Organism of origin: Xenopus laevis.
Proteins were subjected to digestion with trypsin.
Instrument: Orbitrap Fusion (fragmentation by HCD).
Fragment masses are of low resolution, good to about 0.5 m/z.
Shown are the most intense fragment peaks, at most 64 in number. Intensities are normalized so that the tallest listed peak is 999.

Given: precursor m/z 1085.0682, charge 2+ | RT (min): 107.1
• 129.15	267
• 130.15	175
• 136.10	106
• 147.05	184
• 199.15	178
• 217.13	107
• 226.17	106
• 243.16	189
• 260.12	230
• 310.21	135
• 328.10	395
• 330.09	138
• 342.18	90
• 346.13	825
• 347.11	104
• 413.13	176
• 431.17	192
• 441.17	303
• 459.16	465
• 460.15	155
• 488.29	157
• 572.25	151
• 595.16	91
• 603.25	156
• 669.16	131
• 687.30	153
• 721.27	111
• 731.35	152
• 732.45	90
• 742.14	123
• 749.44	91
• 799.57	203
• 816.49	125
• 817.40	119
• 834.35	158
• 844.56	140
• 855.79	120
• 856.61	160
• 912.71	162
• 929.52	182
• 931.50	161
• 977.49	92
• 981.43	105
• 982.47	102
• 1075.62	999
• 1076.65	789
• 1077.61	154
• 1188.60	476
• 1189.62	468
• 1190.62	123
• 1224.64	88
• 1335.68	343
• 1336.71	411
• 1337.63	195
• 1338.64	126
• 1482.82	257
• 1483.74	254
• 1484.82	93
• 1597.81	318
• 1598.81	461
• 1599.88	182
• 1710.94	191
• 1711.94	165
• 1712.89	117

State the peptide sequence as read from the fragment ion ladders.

Converting the precursor at m/z 1085.0682 (2+) to neutral mass gives 2168.122 Da.

y ions in order from the C-terminus, measured from water plus a proton (19.018):
y1 147.05: +128.03 = K/Q
y2 260.12: +113.07 = L/I
y4 488.29: +228.17 = a gap consistent with D + L/I, or E + V, or M + P, or N + N
y5 603.25: +114.96 = D
y6 731.35: +128.10 = K/Q
y7 844.56: +113.21 = L/I
y8 931.50: +86.94 = S
y10 1075.62: +144.12 = a gap consistent with G + S
y11 1188.60: +112.98 = L/I
y12 1335.68: +147.08 = F
y13 1482.82: +147.14 = F
y14 1597.81: +114.99 = D
y15 1710.94: +113.13 = L/I
Remainder from the last y ion to MH+: 458.19 = a stretch that the mass alone does not identify

The b ions, taken from the N-terminus, build up from a proton (1.007):
b2 217.13: +216.12 = a gap consistent with C + L/I, or D + T, or E + S
b3 346.13: +129.00 = E
b4 459.16: +113.03 = L/I
b5 572.25: +113.09 = L/I
b6 687.30: +115.05 = D
b7 834.35: +147.05 = F
b8 981.43: +147.08 = F

Reading, N- to C-terminus: [216.12]ELLDFFL[144.12]SL(K/Q)D[228.17]L(K/Q) (unresolved stretches are given as masses). Each L may be isoleucine.

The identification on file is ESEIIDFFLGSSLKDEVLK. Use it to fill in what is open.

216.12 = ES (calculated 216.075)
144.12 = GS (calculated 144.053)
228.17 = EV (calculated 228.111)
Its calculated mass is 2168.125 Da, and the precursor gives 2168.122.

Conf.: 99%
Fragment assignments:
y10	1075.62
b3	346.13
y10 isotope	1076.65
y11	1188.60
b4	459.16
b3-H2O	328.10
y12	1335.68
y14	1597.81
b4-H2O	441.17
y1-H2O	129.15
y13	1482.82
y13 isotope	1483.74
y2	260.12
y14++	799.57
a4	431.17
y15	1710.94
y2-NH3	243.16
y1	147.05
b2-H2O	199.15
y15 isotope	1711.94
y16++	912.71
y8	931.50
b7	834.35
y4	488.29
y5	603.25
b4 isotope	460.15
b6	687.30
y6	731.35
b5	572.25
y7	844.56
b7-H2O	816.49
y13++	742.14
b2	217.13
b8	981.43
y17++	977.49
y3-NH3	342.18
y6 isotope	732.45